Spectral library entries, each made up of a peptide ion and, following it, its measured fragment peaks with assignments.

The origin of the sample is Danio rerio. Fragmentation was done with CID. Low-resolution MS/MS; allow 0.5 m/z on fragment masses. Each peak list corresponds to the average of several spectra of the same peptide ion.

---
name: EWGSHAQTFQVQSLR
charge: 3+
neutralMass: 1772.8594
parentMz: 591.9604
productMz: [288.0, 301.4, 302.2, 356.4, 365.6, 375.0, 377.0, 431.0, 439.0, 439.4, 440.2, 489.6, 490.6, 492.0, 499.6, 500.4, 503.2, 504.4, 505.0, 513.4, 522.8, 568.6, 569.4, 573.6, 574.4, 575.4, 576.0, 577.6, 578.0, 578.8, 580.0, 586.0, 587.4, 588.0, 601.0, 602.2, 603.2, 604.4, 627.0, 627.4, 628.0, 629.0, 636.0, 691.0, 700.0, 729.6, 730.4, 731.4, 732.4, 734.6, 735.8, 778.2, 779.2, 782.2, 782.6, 861.2, 862.4, 879.4, 880.2, 1026.2, 1027.4, 1154.4, 1155.4, 1156.4]
height: [47, 71, 44, 47, 56, 163, 45, 52, 58, 49, 66, 70, 67, 46, 56, 42, 236, 212, 182, 90, 49, 109, 82, 48, 106, 50, 45, 124, 98, 47, 534, 999, 59, 55, 45, 202, 77, 43, 327, 238, 132, 46, 56, 84, 42, 76, 252, 102, 44, 87, 43, 88, 56, 49, 46, 54, 51, 83, 49, 58, 45, 51, 55, 42]
ion: [null, null, null, null, null, "y3", null, null, null, null, null, null, null, null, null, null, "y4", null, null, null, "b9 2+", null, null, null, null, null, null, "b10-H2O 2+", null, null, null, "precursor-H2O 3+", null, null, null, "y5", "y5 M+1", null, "b11-H2O 2+", null, null, null, null, null, null, null, "y6", "y6 M+1", null, null, null, "b7-H2O", "b7-H2O M+1", null, null, null, null, null, null, null, null, "b10-H2O", null, null]
Assignment confidence: 99%

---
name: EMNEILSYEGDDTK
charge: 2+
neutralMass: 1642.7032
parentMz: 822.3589
productMz: [248.0, 339.2, 357.2, 478.4, 486.2, 487.2, 535.4, 554.4, 572.2, 582.2, 599.4, 600.4, 617.4, 618.4, 646.4, 664.4, 665.4, 700.4, 701.4, 712.4, 713.4, 730.4, 767.0, 779.6, 781.4, 795.2, 795.8, 799.4, 800.0, 800.4, 802.6, 803.4, 804.0, 804.4, 804.8, 805.6, 808.0, 809.6, 810.4, 811.4, 813.4, 814.0, 814.4, 815.0, 827.8, 891.8, 896.4, 912.4, 914.4, 915.4, 916.4, 917.8, 929.6, 944.6, 945.4, 980.4, 1020.4, 1027.6, 1028.6, 1029.6, 1109.8, 1140.6, 1141.6, 1384.8]
height: [95, 74, 124, 103, 202, 67, 167, 95, 67, 75, 235, 65, 82, 68, 99, 253, 92, 349, 158, 152, 184, 89, 82, 116, 96, 95, 66, 96, 91, 93, 74, 94, 96, 106, 101, 91, 92, 91, 84, 168, 181, 134, 223, 107, 109, 79, 84, 102, 999, 477, 172, 78, 68, 75, 76, 76, 77, 581, 275, 86, 68, 108, 123, 66]
ion: [null, null, "b3-H2O", "y4", "b4-H2O", null, "y5", null, null, null, "b5-H2O", null, "b5", null, "y6-H2O", "y6", "y6 M+1", null, null, "b6-H2O", "b6-NH3", "b6", null, null, null, null, null, "b7-H2O", null, null, null, null, null, null, null, null, null, null, null, null, "precursor-H2O 2+", null, null, null, null, null, "y8-H2O", null, "y8", "y8 M+1", null, null, null, null, null, "b8", null, "y9", "y9 M+1", null, "b9", "y10", null, null]
Assignment confidence: 99%

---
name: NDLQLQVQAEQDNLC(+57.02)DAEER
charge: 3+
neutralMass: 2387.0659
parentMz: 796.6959
productMz: [304.0, 343.2, 433.2, 471.2, 584.4, 585.4, 619.2, 681.2, 690.4, 695.4, 712.4, 713.4, 714.4, 716.8, 717.2, 724.6, 725.2, 725.8, 726.4, 774.0, 774.8, 779.4, 780.4, 780.8, 781.4, 782.2, 782.8, 788.4, 789.4, 789.8, 790.2, 791.0, 805.4, 805.8, 806.4, 811.4, 812.4, 830.4, 830.8, 831.2, 838.8, 839.4, 839.8, 876.8, 893.4, 894.4, 894.8, 895.2, 902.8, 903.4, 903.8, 939.4, 940.4, 942.8, 950.4, 950.8, 951.4, 959.4, 959.8, 960.4, 1010.6, 1042.8, 1043.4, 1071.6]
height: [140, 169, 181, 150, 419, 155, 266, 215, 149, 141, 520, 167, 173, 232, 155, 381, 733, 511, 232, 153, 232, 563, 399, 260, 359, 217, 199, 184, 881, 634, 352, 218, 301, 195, 177, 545, 242, 183, 218, 200, 999, 760, 581, 206, 163, 148, 151, 228, 461, 441, 195, 380, 160, 153, 142, 182, 140, 373, 347, 332, 177, 202, 181, 161]
ion: ["y2", "b3", "y3", "b4", "b5", "b5 M+1", "y5", null, null, "b6-NH3", "b6", "b6 M+1", null, null, null, null, "y12 2+", null, null, null, null, "y6", null, null, null, null, null, null, "y13 2+", null, null, null, "b14 2+", null, null, "b7", "b7 M+1", null, null, null, "y14 2+", null, null, null, null, null, null, null, "y15 2+", null, null, "b8", "b8 M+1", "b16 2+", null, null, null, "y16 2+", null, null, "b9", null, null, null]
Assignment confidence: 99%

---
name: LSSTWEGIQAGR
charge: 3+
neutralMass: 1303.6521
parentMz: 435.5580
productMz: [207.2, 232.0, 272.0, 288.0, 301.4, 303.2, 304.2, 330.2, 334.6, 352.8, 365.8, 366.4, 376.4, 386.4, 390.2, 390.8, 391.2, 400.2, 414.4, 414.8, 416.8, 417.6, 418.0, 421.2, 423.2, 423.8, 424.2, 424.8, 425.8, 426.2, 426.8, 427.4, 428.2, 428.8, 429.2, 429.6, 430.0, 431.2, 432.2, 439.6, 450.4, 459.2, 488.0, 501.8, 510.2, 528.4, 531.2, 535.2, 537.2, 537.8, 575.2, 576.8, 578.8, 588.2, 599.0, 601.4, 673.6, 704.4, 743.4, 744.4, 761.4, 762.4, 856.4, 874.4]
height: [90, 180, 79, 102, 76, 390, 127, 95, 90, 80, 92, 120, 145, 88, 95, 90, 87, 143, 105, 76, 123, 193, 117, 136, 187, 471, 95, 233, 999, 563, 132, 140, 143, 211, 239, 216, 278, 997, 101, 108, 91, 98, 100, 193, 85, 158, 126, 78, 266, 128, 93, 76, 84, 108, 82, 118, 83, 129, 82, 114, 216, 108, 79, 137]
ion: [null, "y2", null, null, "y6 2+", "y3", null, null, null, "b6 2+", "y7 2+", null, null, null, null, null, null, null, null, null, null, null, null, null, null, null, null, null, null, null, null, null, null, null, null, null, null, "y4", "y4 M+1", null, null, "y8 2+", null, "b9 2+", null, null, null, null, "b10 2+", null, "b5", null, null, null, null, "y6", null, "b6", null, null, "b7", "b7 M+1", "b8-H2O", "b8"]
Assignment confidence: 99%

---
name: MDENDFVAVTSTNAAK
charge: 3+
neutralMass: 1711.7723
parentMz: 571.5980
productMz: [387.2, 396.2, 403.2, 426.2, 431.8, 444.8, 461.6, 462.2, 462.8, 503.8, 504.4, 505.4, 511.2, 512.2, 548.8, 552.8, 553.2, 553.6, 554.2, 554.8, 555.4, 556.8, 559.6, 560.0, 561.2, 561.8, 562.4, 562.8, 563.2, 565.6, 566.0, 591.2, 592.4, 596.2, 596.8, 605.4, 605.8, 646.8, 647.2, 647.8, 656.2, 674.6, 692.4, 693.4, 694.4, 713.6, 724.4, 748.2, 748.8, 749.4, 752.2, 775.2, 783.8, 784.8, 791.4, 851.4, 852.4, 862.6, 863.6, 905.4, 922.4, 923.4, 1021.4, 1022.4]
height: [73, 120, 158, 109, 109, 80, 293, 144, 83, 158, 448, 125, 642, 158, 103, 149, 117, 105, 148, 91, 131, 76, 872, 851, 147, 999, 491, 328, 261, 832, 793, 609, 181, 461, 374, 92, 94, 169, 200, 101, 73, 96, 695, 296, 212, 82, 128, 243, 136, 126, 149, 90, 102, 102, 193, 190, 82, 87, 87, 100, 455, 172, 154, 158]
ion: ["y8-H2O 2+", "y8 2+", "y4", null, "y9 2+", null, null, null, null, null, "y5", "y5 M+1", "b9 2+", null, null, null, null, null, null, null, null, null, null, null, null, "b10 2+", null, null, null, "precursor-H2O 3+", null, "y6", null, "b11-H2O 2+", null, "b11 2+ or b5", null, null, null, null, "b12 2+", null, "y7", "y7 M+1", null, null, null, null, null, null, "b6", null, "b15 2+", null, "y8 or y15 2+", "b7", "b7 M+1", "y9", null, null, "b8", "b8 M+1", "b9", null]
Assignment confidence: 99%